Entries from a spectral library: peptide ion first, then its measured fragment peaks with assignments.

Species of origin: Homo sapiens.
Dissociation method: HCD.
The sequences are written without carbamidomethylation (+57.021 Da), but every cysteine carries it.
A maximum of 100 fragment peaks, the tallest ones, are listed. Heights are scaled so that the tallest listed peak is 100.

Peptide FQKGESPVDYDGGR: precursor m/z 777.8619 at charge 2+
120.081 50 immonium F
129.102 81
147.113 14
152.945 5
154.695 6
158.092 13 y1-NH3
165.102 45
175.119 47 y1
186.087 10
209.103 7
213.087 6
226.118 8
227.102 15
239.149 12
239.454 5
240.134 23
243.133 9
251.150 12
258.145 5
258.159 13
259.107 20 b2-NH3
259.140 19
276.134 41 b2
289.162 72 y3
297.155 8 internal KGE-H2O
315.166 14 internal KGE
317.128 22
322.186 15
334.739 5
372.223 8
389.084 7
389.250 12
397.183 6
402.197 8 internal KGES
403.208 5
439.705 5 y8^2
454.713 6
456.677 10
461.248 14 b4
463.719 16
466.201 8
486.311 6
499.236 13
518.292 17
519.297 28
520.275 12
534.758 6
542.038 5
567.252 40 y5
590.289 10 b5
594.799 7
599.275 8
603.216 8
603.807 14
635.803 6
640.298 68 y12^2
682.277 12 y6
695.319 14 y13-H2O^2
699.411 21
713.388 22
720.331 7
723.853 8
737.866 8
740.366 9
745.364 23
750.878 6
759.405 5
760.340 9
780.734 5
781.343 8 y7
793.099 5
819.611 5
869.404 10
878.400 76 y8
889.425 14
965.430 55 y9
972.470 25
988.473 8 b9
994.967 11
997.463 13
1012.707 7
1040.503 8
1043.502 21
1043.585 20
1068.498 13
1094.480 20 y10
1095.462 8
1107.497 9
1130.615 24
1151.495 100 y11
1174.533 11
1197.538 23
1206.609 10
1262.566 8 y12-NH3
1279.588 38 y12
1376.148 6
1411.679 9
1452.776 5
1456.560 8
1553.906 8
ID confidence: 0.99

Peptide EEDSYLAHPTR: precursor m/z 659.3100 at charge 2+
110.073 17 immonium H
120.082 11
129.067 3
129.104 17
130.088 4
136.077 28 immonium Y
144.082 3
147.114 12
155.083 2
158.094 8 y1-NH3
167.083 3
171.115 3
173.130 16
175.072 3 internal DS-CO
175.121 47 y1
183.115 3
185.058 4 internal DS-H2O
195.078 12
199.146 4
199.184 3
200.142 3
201.126 43
203.069 8 internal DS
210.081 3
213.089 11
215.141 4
216.100 4
223.110 8 internal SY-CO
229.120 18
231.100 12 a2
235.123 8 internal HP
241.085 32 b2-H2O
244.095 5
245.079 7 internal ED
246.159 5
249.101 3
249.162 3
251.106 8 internal SY
255.645 3
259.097 3 b2
276.170 4 y2
288.204 3
310.180 4
314.103 3
316.168 3
322.190 9 internal LAH
338.147 3
338.186 14
348.122 5 internal DSY-H2O
356.114 16 b3-H2O
356.197 12 y3-NH3
364.191 9 internal SYL
366.134 4 internal DSY
373.178 4
373.224 100 y3
405.142 5
409.222 4
415.151 3
418.743 3
425.135 29
429.738 2
443.146 21 b4-H2O
467.770 4
472.759 3 y8^2
475.244 3
477.168 4
480.265 8
492.167 2
510.284 71 y4
524.262 2
544.324 10
560.208 12
561.200 4
578.217 3
581.322 79 y5
588.202 19
593.351 2
596.233 2
606.208 10 b5-H2O
628.831 3
649.835 3
650.310 9 precursor-H2O^2
681.340 3
694.407 71 y6
719.295 10 b6-H2O
747.369 3
762.226 3
768.439 10
773.412 3
821.469 10
826.221 3
831.429 3
836.487 7
857.474 23 y7
928.402 3
944.509 22 y8
974.404 12
1059.532 25 y9
1087.494 4
1114.592 3
ID confidence: 0.99

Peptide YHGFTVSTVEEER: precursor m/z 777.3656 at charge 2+
110.071 7 immonium H
136.076 2 immonium Y
166.061 10
175.119 5 y1
195.087 4 internal HG
228.113 5
257.140 1
273.134 17 a2
284.103 20
301.129 81 b2
304.161 9 y2
324.144 1
340.140 2 b3-H2O
342.154 2 internal HGF
358.150 18 b3
370.151 2
425.194 1
433.204 5 y3
477.226 6 a4
505.219 8 b4
542.272 1
553.218 1
562.247 3 y4
588.257 4 b5-H2O
606.266 4 b5
661.311 3 y5
677.340 1 a6
686.825 5 y12-H2O^2
687.325 5 b6-H2O
695.832 34 y12^2
700.823 4
705.333 4 b6
750.841 3
759.845 51
762.364 5 y6
768.358 7 precursor-H2O^2
792.368 1 b7
849.393 24 y7
948.462 15 y8
1031.505 1 y9-H2O
1049.510 28 y9
1196.579 15 y10
1209.567 1
1235.589 3 y11-H2O
1250.570 1 b11
1253.600 100 y11
ID confidence: 0.99

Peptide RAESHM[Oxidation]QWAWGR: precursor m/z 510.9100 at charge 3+
110.072 20 immonium H
111.045 21
120.081 14
129.055 18
129.065 8
129.103 21
130.065 7
130.086 11
136.076 8
142.939 6
157.134 13
158.093 7 y1-NH3
159.092 14 immonium W
164.921 7
173.093 7 internal AE-CO
173.129 14
175.120 39 y1
179.094 9
179.473 8
201.087 11 internal AE
201.124 12
212.102 9
232.141 17 y2
234.125 18
240.099 10
251.151 55
291.145 12 b5^2
311.258 13
357.189 20 b3
418.222 47 y3
428.690 10 b7^2
451.194 13
489.260 96 y4
553.290 15 a5
554.782 8
562.359 10
581.281 72 b5
587.317 12
593.092 10
675.341 100 y5
740.341 10
753.627 10
761.451 12
768.460 29
769.459 64
786.381 17 y6-NH3
803.407 41 y6
822.446 12
837.413 13
886.433 19 y7-CH4SO
997.850 12
1095.159 12
ID confidence: 0.90